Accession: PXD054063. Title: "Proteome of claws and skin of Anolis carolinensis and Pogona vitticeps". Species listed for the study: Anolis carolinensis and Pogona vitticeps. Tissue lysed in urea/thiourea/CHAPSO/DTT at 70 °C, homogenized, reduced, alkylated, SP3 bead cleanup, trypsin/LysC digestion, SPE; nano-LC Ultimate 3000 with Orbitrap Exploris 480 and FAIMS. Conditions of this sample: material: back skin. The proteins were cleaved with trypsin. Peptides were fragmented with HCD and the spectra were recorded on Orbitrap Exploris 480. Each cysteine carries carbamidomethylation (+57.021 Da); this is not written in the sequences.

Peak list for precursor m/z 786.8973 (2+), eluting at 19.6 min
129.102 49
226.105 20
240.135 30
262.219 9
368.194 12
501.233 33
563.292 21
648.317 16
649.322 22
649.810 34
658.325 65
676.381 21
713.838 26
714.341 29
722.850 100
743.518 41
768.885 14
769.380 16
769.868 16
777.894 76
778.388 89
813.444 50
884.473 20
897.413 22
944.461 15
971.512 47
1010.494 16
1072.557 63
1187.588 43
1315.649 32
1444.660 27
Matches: {"KEQDTSAHLERMK": 0.99}
Mods: none; Theoretical neutral mass: 1571.7726 Da; Precursor mass error: +4.7 ppm; Intensity explained: 88%; Backbone bonds with an ion: 11 of 12; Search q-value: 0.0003; Measured neutral mass: 1571.780 Da; Stretches of unproven order: E10-R11
Marked peaks: 129.102 y(1)-H2O+; 240.135 b(2)-H2O+; 368.194 b(3)-H2O+; 501.233 b(4)+; 563.292 y(4)+; 648.317 b(11)++; 649.322 y(11)-H2O++; 649.810 y(11)-NH3++; 658.325 y(11)++; 676.381 y(5)+; 713.838 b(12)++; 714.341 y(12)-NH3++; 722.850 y(12)++; 777.894 precursor-H2O++; 778.388 precursor-NH3++; 813.444 y(6)+; 884.473 y(7)+; 897.413 b(8)+; 971.512 y(8)+; 1010.494 b(9)+; 1072.557 y(9)+; 1187.588 y(10)+; 1315.649 y(11)+; 1444.660 y(12)+